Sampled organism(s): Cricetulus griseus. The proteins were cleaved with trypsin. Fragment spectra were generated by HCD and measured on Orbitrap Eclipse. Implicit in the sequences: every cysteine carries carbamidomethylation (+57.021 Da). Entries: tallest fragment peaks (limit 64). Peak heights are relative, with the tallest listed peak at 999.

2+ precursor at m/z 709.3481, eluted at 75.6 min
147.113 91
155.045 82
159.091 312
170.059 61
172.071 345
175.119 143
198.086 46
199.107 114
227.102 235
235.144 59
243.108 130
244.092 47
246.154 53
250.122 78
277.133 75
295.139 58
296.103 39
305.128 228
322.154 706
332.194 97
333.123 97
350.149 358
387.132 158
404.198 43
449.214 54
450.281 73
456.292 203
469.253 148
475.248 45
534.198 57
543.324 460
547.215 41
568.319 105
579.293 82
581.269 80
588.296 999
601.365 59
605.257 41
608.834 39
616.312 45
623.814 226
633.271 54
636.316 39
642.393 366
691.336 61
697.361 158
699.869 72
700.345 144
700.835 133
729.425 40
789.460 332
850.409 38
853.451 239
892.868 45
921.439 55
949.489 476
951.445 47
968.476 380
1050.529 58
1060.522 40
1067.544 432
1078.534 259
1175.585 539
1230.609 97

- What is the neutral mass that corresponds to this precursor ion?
  That works out to 1416.682 Da: (m/z − 1.00728) × 2.

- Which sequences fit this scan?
  GNAPECFVSPLAR, probability 99%

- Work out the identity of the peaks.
  b2-NH3: 155.045
b2: 172.071
y1: 175.119
int(PE-CO): 199.107
int(PE): 227.102
b3: 243.108
y2: 246.154
int(PEC): 387.132
y4: 456.292
y8++: 475.248
int(PECF): 534.198
y5: 543.324
y10-H2O++: 579.293
y10++: 588.296
y11++: 623.814
int(PECFV): 633.271
y6: 642.393
p-H2O++: 700.345
p-NH3++: 700.835
y7: 789.460
y8: 949.489
y9-H2O: 1060.522
y9: 1078.534
y10: 1175.585

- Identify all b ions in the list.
  b2 and b3.